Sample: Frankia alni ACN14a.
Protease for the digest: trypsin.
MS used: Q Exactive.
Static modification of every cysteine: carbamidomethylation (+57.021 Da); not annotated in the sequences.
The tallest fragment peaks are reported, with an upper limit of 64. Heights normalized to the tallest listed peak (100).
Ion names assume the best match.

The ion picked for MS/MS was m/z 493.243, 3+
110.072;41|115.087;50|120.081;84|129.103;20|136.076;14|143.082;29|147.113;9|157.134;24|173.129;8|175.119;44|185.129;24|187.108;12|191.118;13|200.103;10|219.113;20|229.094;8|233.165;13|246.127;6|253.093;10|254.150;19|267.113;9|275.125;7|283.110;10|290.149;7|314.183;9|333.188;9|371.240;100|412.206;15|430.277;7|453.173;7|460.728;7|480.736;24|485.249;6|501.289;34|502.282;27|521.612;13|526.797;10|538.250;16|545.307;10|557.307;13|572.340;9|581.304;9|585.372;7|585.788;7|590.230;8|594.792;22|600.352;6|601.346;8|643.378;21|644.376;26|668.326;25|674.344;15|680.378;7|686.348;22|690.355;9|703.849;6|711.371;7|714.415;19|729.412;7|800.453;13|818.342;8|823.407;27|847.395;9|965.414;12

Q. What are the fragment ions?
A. {"y1+ +R": 175.12, "y3+ +PV": 371.24, "y5+ +AD": 557.31, "y6+ +E": 686.35, "y7+ +H": 823.41, "y7++": 412.21, "y8++ +H": 480.74, "y9++ +D": 538.25, "y10++ +L": 594.79, "y11++ +F": 668.33, "y12++ +A": 703.85, "b2+ +AA": 143.08, "b3+ +F": 290.15, "y10-H2O++": 585.79, "a2+": 115.09, "AF-CO internal": 191.12, "AF internal": 219.11, "DH internal": 253.09, "HH internal": 275.13, "HEAD internal": 453.17, "immonium H": 110.07, "immonium F": 120.08}

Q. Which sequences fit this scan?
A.
* AAFLDHHEADPVR | confident, 99%

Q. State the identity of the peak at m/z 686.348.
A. Ion y6+ is the peak at m/z 686.348: the last 6 residues (EADPVR), charge 1+.

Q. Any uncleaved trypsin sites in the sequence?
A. Zero.

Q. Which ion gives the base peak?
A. The ion at m/z 371.240 is y3+, corresponding to the last 3 residues (PVR), charge 1+.